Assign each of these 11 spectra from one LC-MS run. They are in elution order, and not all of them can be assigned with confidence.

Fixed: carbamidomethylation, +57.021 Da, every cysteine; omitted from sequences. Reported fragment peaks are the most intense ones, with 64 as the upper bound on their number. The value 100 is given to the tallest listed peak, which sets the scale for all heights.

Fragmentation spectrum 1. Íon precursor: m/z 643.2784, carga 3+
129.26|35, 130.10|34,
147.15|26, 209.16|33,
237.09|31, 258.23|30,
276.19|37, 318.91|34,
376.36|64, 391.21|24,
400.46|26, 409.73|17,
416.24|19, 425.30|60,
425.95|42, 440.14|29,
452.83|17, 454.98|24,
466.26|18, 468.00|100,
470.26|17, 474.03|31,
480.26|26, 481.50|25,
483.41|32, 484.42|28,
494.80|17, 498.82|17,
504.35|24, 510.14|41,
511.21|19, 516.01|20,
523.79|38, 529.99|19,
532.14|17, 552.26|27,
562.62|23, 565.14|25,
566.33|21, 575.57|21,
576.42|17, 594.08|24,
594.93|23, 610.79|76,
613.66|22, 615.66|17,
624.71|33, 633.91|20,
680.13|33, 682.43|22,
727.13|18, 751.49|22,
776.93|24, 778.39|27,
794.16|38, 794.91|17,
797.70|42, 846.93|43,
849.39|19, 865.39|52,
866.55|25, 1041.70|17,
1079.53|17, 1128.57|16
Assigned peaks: y1 (147.15) | y2 (276.19) | y3 (391.21) | y5 (565.14) | y6 (680.13) | y7 (794.16) | y8 (865.39) | y10 (1079.53) | b2 (237.09) | b4 (480.26) | b7 (849.39) | b7^2 (425.30) | b11^2 (624.71) | b12^2 (682.43) | b6-H3PO4^2 (318.91) | b7-H3PO4^2 (376.36) | a2 (209.16) | b9-H3PO4^2 or y9^2 (483.41) | b9^2 or y15-H3PO4^3 (532.14) | precursor-H3PO4^3 (610.79) | y8+i (866.55)
Sequence: HVSRS(ph)SDITANDSSDEK (about even); or HVSRSS(ph)DITANDSSDEK (less likely); or HVS(ph)RSSDITANDSSDEK (less likely)
Too few site-determining ions to place the modification firmly.

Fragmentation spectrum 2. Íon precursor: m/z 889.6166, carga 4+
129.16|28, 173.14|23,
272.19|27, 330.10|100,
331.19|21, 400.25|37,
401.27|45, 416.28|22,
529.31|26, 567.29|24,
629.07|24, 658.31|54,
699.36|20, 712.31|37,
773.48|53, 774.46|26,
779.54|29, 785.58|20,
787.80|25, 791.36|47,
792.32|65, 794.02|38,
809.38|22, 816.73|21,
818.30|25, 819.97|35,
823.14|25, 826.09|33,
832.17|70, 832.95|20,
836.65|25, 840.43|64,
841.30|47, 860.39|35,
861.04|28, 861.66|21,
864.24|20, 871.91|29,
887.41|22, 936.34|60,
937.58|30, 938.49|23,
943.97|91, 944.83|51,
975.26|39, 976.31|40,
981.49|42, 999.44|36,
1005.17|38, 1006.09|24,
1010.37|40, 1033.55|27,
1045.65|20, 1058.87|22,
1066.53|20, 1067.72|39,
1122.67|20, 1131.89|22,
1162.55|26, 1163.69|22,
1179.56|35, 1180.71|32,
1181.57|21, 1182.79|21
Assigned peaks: y2 (272.19) | y3 (400.25) | y4 (529.31) | y5 (658.31) | y6 (773.48) | y7 (936.34) | y9 (1179.56) | y19^3 (819.97) | b9 (999.44) | b17^2 (1010.37) | b18^2 (1067.72) | b19^2 (1131.89) | y9-NH3 (1162.55) | y14-H3PO4^2 (860.39) | b19-H2O^2 (1122.67) | a2 (173.14) | b18^3 or y11^2 (712.31) | y6+i (774.46) | y9-NH3+i (1163.69) | y9+i (1180.71)
Sequence: EAM(ox)AISEHNVKDDS(ph)DLS(ph)DKDNEYDEEKPR (about even); or EAM(ox)AIS(ph)EHNVKDDSDLS(ph)DKDNEYDEEKPR (less likely)
Too few site-determining ions to place the modification firmly.

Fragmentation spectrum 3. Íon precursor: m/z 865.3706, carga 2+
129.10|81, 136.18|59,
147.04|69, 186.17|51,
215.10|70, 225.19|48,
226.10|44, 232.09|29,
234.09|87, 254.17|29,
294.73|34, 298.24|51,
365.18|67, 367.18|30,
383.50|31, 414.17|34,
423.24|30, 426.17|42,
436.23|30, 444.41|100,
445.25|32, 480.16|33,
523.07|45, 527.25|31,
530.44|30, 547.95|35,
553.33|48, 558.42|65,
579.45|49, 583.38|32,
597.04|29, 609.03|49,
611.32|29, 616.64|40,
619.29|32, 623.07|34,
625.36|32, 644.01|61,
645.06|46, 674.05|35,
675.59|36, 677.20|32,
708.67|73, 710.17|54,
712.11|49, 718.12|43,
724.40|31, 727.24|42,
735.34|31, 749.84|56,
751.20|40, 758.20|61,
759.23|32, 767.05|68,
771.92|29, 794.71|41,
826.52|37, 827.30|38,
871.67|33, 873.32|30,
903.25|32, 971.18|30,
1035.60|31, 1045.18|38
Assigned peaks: y1 (147.04) | y2 (234.09) | y4 (444.41) | y5 (625.36) | y6 (712.11) | y5-H3PO4 (527.25) | a2 (215.10) | y4+i (445.25)
Sequence: ELGTANGT(ph)GHST(ph)PLSK (less likely); or ELGT(ph)ANGTGHST(ph)PLSK (less likely); or ELGTANGTGHS(ph)T(ph)PLSK (less likely); or ELGTANGT(ph)GHS(ph)TPLSK (less likely)
Too few site-determining ions to place the modification firmly.

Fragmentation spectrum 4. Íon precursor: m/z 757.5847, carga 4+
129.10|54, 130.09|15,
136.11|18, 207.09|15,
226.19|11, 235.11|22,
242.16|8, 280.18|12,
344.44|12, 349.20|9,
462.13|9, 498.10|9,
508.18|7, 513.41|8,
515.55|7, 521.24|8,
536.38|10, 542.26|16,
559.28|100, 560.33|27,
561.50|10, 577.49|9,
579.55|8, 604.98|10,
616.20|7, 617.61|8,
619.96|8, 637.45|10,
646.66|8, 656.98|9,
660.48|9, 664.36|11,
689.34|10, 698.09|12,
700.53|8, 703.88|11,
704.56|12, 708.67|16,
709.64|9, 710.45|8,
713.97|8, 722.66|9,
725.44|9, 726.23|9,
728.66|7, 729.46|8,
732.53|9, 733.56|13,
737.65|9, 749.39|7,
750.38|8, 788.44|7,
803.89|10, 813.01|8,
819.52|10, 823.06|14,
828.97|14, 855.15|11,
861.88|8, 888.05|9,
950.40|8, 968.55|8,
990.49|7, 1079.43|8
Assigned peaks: y3 (349.20) | y4 (462.13) | y5 (559.28) | y5^2 (280.18) | y6^2 (344.44) | y7 (788.44) | b2 (235.11) | b8 (950.40) | b9 (1079.43) | b14^2 (828.97) | y5-NH3 (542.26) | y10-H3PO4^2 (515.55) | y12-H3PO4^2 (637.45) | y14-H3PO4^2 (749.39) | y18-H3PO4^2 (990.49) | a2 (207.09) | immonium Y (136.11) | y5+i (560.33)
Sequence: AYIKEDDDEKPQS(ph)GDETS(ph)ATKPLSSR (less likely); or AYIKEDDDEKPQS(ph)GDET(ph)SATKPLSSR (less likely); or AYIKEDDDEKPQSGDET(ph)S(ph)ATKPLSSR (less likely); or AYIKEDDDEKPQS(ph)GDETSAT(ph)KPLSSR (less likely)
Too few site-determining ions to place the modification firmly.

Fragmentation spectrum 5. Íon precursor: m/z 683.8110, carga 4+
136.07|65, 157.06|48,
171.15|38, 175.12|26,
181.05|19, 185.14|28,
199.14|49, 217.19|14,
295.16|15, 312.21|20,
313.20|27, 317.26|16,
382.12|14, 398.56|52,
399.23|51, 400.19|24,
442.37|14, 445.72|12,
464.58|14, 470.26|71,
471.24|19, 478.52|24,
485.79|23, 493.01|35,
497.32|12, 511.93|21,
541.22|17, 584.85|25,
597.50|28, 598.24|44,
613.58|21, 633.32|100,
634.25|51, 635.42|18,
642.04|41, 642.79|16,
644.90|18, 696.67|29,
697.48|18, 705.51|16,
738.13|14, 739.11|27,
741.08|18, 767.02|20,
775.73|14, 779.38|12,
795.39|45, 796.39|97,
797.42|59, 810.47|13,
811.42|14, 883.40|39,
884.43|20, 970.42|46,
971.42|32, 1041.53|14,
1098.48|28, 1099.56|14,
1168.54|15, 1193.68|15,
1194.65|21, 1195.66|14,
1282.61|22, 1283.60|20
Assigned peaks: y1 (175.12) | y2 (312.21) | y3 (399.23) | y4 (470.26) | y5 (633.32) | y5^2 (317.26) | y6 (796.39) | y7 (883.40) | y7^2 (442.37) | y8 (970.42) | y8^2 (485.79) | y9 (1041.53) | y10 (1098.48) | y12 (1282.61) | y12^2 (642.04) | b2 (185.14) | b5 (497.32) | y2-NH3 (295.16) | y6-NH3 (779.38) | y11-NH3 (1168.54) | a2 or y1-H2O (157.06) | immonium Y (136.07) | y4+i (471.24) | y5+i (634.25) | y6+i (797.42) | y7+i (884.43) | y8+i (971.42) | y10+i (1099.56) | y12+i (1283.60)
Sequence: LAPTNSGGS(ph)GGKLDDPSGASSYYASHR (about even); or LAPTNS(ph)GGSGGKLDDPSGASSYYASHR (less likely); or LAPT(ph)NSGGSGGKLDDPSGASSYYASHR (less likely)
Too few site-determining ions to place the modification firmly.

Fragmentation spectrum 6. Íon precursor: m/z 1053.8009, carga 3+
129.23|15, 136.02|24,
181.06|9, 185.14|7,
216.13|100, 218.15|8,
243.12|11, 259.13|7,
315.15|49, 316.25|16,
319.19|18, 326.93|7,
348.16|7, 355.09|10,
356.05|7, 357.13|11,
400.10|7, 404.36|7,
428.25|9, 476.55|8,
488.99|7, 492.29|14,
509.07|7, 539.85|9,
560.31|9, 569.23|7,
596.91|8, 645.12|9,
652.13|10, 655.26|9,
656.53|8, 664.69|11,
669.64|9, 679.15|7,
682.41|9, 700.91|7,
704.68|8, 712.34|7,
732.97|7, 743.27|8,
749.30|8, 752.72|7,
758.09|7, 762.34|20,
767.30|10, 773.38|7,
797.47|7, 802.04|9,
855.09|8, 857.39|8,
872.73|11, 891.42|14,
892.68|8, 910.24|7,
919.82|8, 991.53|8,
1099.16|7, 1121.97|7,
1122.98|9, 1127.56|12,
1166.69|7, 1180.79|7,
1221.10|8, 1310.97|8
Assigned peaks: y2 (218.15) | y3 (319.19) | y5 (560.31) | y7 (762.34) | y8 (891.42) | y10 (1127.56) | y15^2 (855.09) | b2 (216.13) | b3 (315.15) | b4 (428.25) | a7 (773.38) | immonium Y (136.02)
Sequence: SQVIEEDYDDEQNTS(ph)AQHVESDKITAK (about even); or SQVIEEDYDDEQNT(ph)SAQHVESDKITAK (less likely); or SQVIEEDY(ph)DDEQNTSAQHVESDKITAK (less likely)
Too few site-determining ions to place the modification firmly.

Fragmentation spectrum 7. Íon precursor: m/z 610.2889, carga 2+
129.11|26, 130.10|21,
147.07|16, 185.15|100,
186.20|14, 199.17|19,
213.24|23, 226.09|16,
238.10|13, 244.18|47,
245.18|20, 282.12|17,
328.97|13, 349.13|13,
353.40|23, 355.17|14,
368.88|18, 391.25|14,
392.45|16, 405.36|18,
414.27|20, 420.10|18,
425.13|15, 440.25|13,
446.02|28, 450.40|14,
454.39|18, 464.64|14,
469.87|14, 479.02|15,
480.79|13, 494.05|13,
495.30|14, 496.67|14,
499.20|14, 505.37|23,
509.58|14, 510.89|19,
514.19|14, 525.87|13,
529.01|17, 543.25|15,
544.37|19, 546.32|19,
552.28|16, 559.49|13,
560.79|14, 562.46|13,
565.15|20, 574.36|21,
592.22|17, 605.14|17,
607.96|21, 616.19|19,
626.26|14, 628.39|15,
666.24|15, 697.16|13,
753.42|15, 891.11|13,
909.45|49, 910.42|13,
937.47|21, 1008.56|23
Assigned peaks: y1 (147.07) | y2 (244.18) | y3 (391.25) | y5 (565.15) | y6 (666.24) | y7 (753.42) | b2 (213.24) | y1-H2O (129.11) | y2-H2O (226.09) | y9-H3PO4 (909.45) | y10-H3PO4 (1008.56) | b3-H3PO4 (282.12) | a2 (185.15) | y9-H3PO4+i (910.42)
Sequence: LVS(ph)SSTSSFPK (more likely than not); or LVSS(ph)STSSFPK (less likely)
Too few site-determining ions to place the modification firmly.

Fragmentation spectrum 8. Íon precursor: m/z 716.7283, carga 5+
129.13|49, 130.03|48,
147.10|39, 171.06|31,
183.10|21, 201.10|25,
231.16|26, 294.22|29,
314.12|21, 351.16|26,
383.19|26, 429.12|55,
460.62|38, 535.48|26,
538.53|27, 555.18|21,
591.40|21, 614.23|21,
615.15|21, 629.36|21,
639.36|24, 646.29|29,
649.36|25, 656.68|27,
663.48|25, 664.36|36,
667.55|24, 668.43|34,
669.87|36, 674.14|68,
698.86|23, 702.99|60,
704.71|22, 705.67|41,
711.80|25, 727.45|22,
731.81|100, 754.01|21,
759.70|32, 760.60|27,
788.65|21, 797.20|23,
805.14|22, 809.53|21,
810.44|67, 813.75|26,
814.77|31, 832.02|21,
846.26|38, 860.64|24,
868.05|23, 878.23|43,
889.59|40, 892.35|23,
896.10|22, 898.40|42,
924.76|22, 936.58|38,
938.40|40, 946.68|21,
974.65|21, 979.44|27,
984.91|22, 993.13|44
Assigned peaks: y1 (147.10) | y2 (294.22) | y3 (351.16) | y6 (663.48) | y7 (810.44) | y8 (938.40) | y9^2 (538.53) | y14^2 (754.01) | y1-H2O (129.13) | y6-NH3 (646.29) | b3-H3PO4 (314.12) | b4-H3PO4 (429.12) | y5 or y15^3 (535.48)
Sequence: ES(ph)DDLDDVSLNHDERRPSSGEAHQFQALGFK (about even); or ESDDLDDVS(ph)LNHDERRPSSGEAHQFQALGFK (less likely); or ESDDLDDVSLNHDERRPSS(ph)GEAHQFQALGFK (less likely); or ESDDLDDVSLNHDERRPS(ph)SGEAHQFQALGFK (less likely)
Too few site-determining ions to place the modification firmly.

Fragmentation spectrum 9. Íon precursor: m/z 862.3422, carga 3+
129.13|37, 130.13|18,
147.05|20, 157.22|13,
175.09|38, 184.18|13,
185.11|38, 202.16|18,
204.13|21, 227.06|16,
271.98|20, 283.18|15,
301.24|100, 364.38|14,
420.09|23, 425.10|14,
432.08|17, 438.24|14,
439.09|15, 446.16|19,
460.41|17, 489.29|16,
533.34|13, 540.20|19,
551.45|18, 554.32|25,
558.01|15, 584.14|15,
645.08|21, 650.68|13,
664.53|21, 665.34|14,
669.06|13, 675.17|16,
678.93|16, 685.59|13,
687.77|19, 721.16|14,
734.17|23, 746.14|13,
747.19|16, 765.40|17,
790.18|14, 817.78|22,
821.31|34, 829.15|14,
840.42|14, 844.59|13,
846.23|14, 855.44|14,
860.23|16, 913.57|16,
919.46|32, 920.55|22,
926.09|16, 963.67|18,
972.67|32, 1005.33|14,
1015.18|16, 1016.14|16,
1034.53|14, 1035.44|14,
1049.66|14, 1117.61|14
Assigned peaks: y1 (147.05) | y2 (204.13) | y3 (301.24) | y4 (438.24) | y5 (551.45) | y6 (664.53) | y7 (765.40) | y9 (919.46) | y9^2 (460.41) | y10 (1034.53) | y16^2 (926.09) | y1-H2O (129.13) | y3-H2O (283.18) | y5-H2O (533.34) | y8-H2O (844.59) | b2-H2O (185.11) | a2 (175.09) | y9+i (920.55)
Sequence: DSSNSEDS(ph)EDEEM(ox)DGPTLLHPGK (about even); or DSSNS(ph)EDSEDEEM(ox)DGPTLLHPGK (less likely); or DSS(ph)NSEDSEDEEM(ox)DGPTLLHPGK (less likely); or DS(ph)SNSEDSEDEEM(ox)DGPTLLHPGK (less likely)
Too few site-determining ions to place the modification firmly.

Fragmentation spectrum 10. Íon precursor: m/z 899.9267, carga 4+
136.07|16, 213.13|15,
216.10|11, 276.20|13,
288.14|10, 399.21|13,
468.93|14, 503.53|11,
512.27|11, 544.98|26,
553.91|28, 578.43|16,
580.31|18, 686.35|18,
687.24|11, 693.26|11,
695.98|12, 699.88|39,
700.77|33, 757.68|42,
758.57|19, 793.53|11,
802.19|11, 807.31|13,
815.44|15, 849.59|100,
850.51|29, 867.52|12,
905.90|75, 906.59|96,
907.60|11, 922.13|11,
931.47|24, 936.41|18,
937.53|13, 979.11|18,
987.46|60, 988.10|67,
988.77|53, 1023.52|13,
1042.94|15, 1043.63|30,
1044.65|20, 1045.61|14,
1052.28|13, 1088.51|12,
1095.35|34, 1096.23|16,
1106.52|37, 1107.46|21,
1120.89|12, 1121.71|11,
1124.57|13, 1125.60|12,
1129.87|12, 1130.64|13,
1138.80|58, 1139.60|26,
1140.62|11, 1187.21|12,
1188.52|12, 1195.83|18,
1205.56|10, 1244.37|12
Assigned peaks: y2 (288.14) | y6 (686.35) | y10^2 (578.43) | y13^2 (757.68) | b5 (580.31) | b6 (693.26) | b7 (807.31) | b8 (936.41) | b8^2 (468.93) | b9 (1023.52) | b9^2 (512.27) | b10 (1124.57) | y3-H2O (399.21) | y15-H3PO4^2 (849.59) | y16-H3PO4^2 (905.90) | y17-H3PO4^2 (987.46) | y19-H3PO4^2 (1095.35) | y20-H3PO4^2 (1138.80) | b10-H2O (1106.52) | b11-H2O (1205.56) | immonium Y (136.07) | b8+i (937.53) | b10-H2O+i (1107.46) | b10+i (1125.60)
Sequence: VNNDHINESTVSSQYLS(ph)DDNELSLRPATERI (almost certain)
Modifications: phosphorylation on S17
Bond coverage: 10 of 30
Order not shown by the fragments: V1-H5, V11-D18, D19-E21, L22-R25, P26-E29, R30-I31

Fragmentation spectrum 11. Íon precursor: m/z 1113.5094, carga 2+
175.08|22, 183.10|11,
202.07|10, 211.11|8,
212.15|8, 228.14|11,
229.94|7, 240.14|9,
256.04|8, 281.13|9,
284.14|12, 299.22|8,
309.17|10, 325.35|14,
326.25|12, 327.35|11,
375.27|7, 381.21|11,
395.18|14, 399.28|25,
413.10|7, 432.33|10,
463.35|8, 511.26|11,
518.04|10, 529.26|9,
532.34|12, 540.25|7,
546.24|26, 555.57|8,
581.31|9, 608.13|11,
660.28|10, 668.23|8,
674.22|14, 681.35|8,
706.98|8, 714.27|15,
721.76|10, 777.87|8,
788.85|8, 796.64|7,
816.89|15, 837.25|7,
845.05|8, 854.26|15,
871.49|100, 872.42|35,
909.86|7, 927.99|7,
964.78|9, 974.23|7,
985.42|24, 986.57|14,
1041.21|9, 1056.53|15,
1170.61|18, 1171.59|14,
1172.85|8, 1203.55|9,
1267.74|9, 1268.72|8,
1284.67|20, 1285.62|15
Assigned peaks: y1 (175.08) | y3 (375.27) | y4 (432.33) | y6 (660.28) | y8 (871.49) | y9 (985.42) | y11 (1170.61) | y12 (1284.67) | b2 (281.13) | b2-H3PO4 (183.10) | b3-H3PO4 (284.14) | b4-H3PO4 (399.28) | y5-NH3 or y10^2 (529.26) | b5-H3PO4 or y5 (546.24) | b9 or y10 (1056.53) | y8+i (872.42) | y9+i (986.57) | y11+i (1171.59) | y12+i (1285.62)
Sequence: S(ph)LTDFQGLNNANPNNNGSLR (more likely than not); or SLT(ph)DFQGLNNANPNNNGSLR (less likely)
Too few site-determining ions to place the modification firmly.

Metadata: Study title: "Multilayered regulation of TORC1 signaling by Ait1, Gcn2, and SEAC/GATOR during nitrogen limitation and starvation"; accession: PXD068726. Source species: Saccharomyces cerevisiae. The peptides result from digestion with trypsin. Mass spectrometer: Orbitrap Fusion Lumos. Expect fragment mass errors of up to 0.5 m/z.